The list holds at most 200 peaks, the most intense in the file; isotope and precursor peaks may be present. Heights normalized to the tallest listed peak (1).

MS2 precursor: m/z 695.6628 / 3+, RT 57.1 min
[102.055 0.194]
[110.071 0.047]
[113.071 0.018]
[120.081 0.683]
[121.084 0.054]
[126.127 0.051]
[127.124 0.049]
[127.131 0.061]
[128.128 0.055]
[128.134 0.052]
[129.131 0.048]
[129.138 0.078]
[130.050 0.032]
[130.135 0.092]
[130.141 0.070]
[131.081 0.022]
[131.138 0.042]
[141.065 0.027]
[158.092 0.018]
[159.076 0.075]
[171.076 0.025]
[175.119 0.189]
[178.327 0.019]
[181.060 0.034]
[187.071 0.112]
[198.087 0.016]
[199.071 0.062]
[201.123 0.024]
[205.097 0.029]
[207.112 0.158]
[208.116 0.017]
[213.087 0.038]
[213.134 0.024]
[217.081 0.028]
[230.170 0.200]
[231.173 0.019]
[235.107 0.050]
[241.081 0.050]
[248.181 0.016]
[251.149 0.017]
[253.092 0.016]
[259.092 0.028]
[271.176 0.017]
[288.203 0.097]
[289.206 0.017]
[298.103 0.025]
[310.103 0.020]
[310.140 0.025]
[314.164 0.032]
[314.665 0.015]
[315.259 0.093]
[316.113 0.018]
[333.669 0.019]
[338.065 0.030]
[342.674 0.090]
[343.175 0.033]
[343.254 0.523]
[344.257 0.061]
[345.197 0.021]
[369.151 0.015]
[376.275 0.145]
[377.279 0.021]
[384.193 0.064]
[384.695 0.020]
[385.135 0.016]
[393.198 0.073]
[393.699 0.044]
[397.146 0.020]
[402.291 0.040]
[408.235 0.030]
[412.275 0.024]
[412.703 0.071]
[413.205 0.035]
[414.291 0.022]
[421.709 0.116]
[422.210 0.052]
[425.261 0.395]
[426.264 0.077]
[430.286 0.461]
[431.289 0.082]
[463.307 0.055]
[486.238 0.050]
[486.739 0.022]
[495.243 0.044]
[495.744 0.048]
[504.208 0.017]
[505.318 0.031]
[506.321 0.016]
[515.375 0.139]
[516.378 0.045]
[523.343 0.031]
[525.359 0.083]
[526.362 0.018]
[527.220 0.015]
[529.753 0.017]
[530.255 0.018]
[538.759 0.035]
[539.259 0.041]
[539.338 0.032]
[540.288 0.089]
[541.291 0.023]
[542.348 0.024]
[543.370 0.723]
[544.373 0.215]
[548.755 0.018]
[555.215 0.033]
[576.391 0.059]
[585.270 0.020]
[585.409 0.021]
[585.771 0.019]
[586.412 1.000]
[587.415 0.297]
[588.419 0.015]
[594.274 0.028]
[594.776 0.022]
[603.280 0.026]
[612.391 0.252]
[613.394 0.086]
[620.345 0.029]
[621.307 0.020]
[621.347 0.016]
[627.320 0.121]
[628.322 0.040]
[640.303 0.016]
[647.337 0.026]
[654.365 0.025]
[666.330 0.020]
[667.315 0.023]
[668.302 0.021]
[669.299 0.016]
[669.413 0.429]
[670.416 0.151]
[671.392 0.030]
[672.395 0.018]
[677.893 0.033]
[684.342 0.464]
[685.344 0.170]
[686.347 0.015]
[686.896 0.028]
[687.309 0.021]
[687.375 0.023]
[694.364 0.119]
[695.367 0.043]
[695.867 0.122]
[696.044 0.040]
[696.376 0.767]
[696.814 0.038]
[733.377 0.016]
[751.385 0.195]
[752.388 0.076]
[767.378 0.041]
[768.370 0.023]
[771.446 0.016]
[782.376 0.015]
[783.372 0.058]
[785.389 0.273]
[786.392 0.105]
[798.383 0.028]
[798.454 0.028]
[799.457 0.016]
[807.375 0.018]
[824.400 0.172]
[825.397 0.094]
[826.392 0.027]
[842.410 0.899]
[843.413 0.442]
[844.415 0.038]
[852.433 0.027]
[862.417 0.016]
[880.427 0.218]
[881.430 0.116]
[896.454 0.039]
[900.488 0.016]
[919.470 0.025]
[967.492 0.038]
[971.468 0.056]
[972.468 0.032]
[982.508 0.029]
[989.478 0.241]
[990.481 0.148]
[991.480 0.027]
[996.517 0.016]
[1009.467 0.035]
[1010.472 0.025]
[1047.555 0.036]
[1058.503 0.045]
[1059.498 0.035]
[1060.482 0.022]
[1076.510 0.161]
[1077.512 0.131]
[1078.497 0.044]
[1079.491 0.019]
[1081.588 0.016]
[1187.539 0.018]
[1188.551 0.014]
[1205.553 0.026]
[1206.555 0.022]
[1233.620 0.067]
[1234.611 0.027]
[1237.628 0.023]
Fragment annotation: y1 +R at 175.12, y2 +I at 288.20, y3 +H at 425.26, y3++ at 213.13, y4 +D at 540.29, y5 +S at 627.32, y5++ at 314.16, y6 +G at 684.34, y6++ at 342.67, y7 +T at 785.39, y7++ at 393.20, y8 +G at 842.41, y8++ at 421.71, y9 +F at 989.48, y9++ at 495.24, y10 +S at 1076.51, y10++ at 538.76, y11 +E at 1205.55, y11++ at 603.28, b1 +(+229.16)-L at 343.25, b2 +S at 430.29, b3 +L at 543.37, b5 +C(+47.98)G at 751.39, b6 +E at 880.43, b7 +E at 1009.47, y1-NH3 at 158.09, y2-NH3 at 271.18, y3-NH3 at 408.24, y6-H2O at 666.33, y6-NH3 at 667.32, y6-H2O++ at 333.67, y7-H2O at 767.38, y7-NH3 at 768.37, y7-H2O++ at 384.19, y8-H2O at 824.40, y8-H2O++ at 412.70, y9-H2O at 971.47, y9-H2O++ at 486.24, y10-H2O at 1058.50, y10-H2O++ at 529.75, y11-H2O at 1187.54, y11-H2O++ at 594.27, y13-H2O++ at 687.31, b2-H2O at 412.28, b3-H2O at 525.36, b5-H2O at 733.38, b6-H2O at 862.42, b8-H2O at 1078.50, a1 at 315.26, a2 at 402.29, a3 at 515.38, a6 at 852.43, internal GT-CO at 131.08, internal GT-H2O at 141.07, internal GT at 159.08, internal GE at 187.07, internal ES-H2O at 199.07, internal SL at 201.12, internal FG at 205.10, internal SF-CO at 207.11, internal ES at 217.08, internal SF at 235.11, internal EE-H2O at 241.08, internal HI at 251.15, internal DH at 253.09, internal EE at 259.09, internal GEE-H2O at 298.10, internal GEE at 316.11, internal C(+47.98)GE at 338.07, internal GSDH at 397.15, imm E at 102.06, imm H at 110.07, imm F at 120.08, intact tag at 230.17, reporter at 126.13, reporter at 127.12, reporter at 127.13, reporter at 128.13, reporter at 128.13, reporter at 129.13, reporter at 129.14, reporter at 130.14, reporter at 130.14, reporter at 131.14, imm F isotope at 121.08, internal SF-CO isotope at 208.12, intact tag isotope at 231.17, y2 isotope at 289.21, y5++ isotope at 314.67, y6++ isotope at 343.18, b1 isotope at 344.26, y7-H2O++ isotope at 384.70, y7++ isotope at 393.70, y8-H2O++ isotope at 413.21, y8++ isotope at 422.21, y3 isotope at 426.26, b2 isotope at 431.29, y9-H2O++ isotope at 486.74, y9++ isotope at 495.74, a3 isotope at 516.38, b3-H2O isotope at 526.36, y10-H2O++ isotope at 530.26, y10++ isotope at 539.26, y4 isotope at 541.29, b3 isotope at 544.37, y11-H2O++ isotope at 594.78, y5 isotope at 628.32, y6 isotope at 685.34, y6 2nd isotope at 686.35, b5 isotope at 752.39, y7 isotope at 786.39, y8-H2O isotope at 825.40, y8 isotope at 843.41, y8 2nd isotope at 844.42, b6 isotope at 881.43, y9-H2O isotope at 972.47, y9 isotope at 990.48, y9 2nd isotope at 991.48, b7 isotope at 1010.47, y10-H2O isotope at 1059.50, y10 isotope at 1077.51, b8-H2O isotope at 1079.49, y11-H2O isotope at 1188.55, y11 isotope at 1206.56
Possible sequences: {"(+229.16)-LSLC(+47.98)GEESFGTGSDHIR": 0.90}
PTMs: a TMT 6/10/11-plex tag on the N-terminus and trioxidation on C4
Share of listed intensity explained: 70%
Backbone bonds with an ion: 15 of 16
From protein: Phosphoglucomutase-1 (Pgm1, Q9D0F9)
Position in protein: 371-387
Protein's organism: Mus musculus
Observed mass: 2083.967 Da
Order not shown by the fragments: C4-G5

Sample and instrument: Biological source: Mus musculus. Sample conditions: strain: C57BL/6J; material: quadriceps muscle; extract: TiO2 phosphopeptide enrichment (acetyl-lysine flow-through); sex: female; mixed groups: young, aged, aged + Corylin, pooled reference. Digest: trypsin. The data come from Orbitrap Fusion Lumos.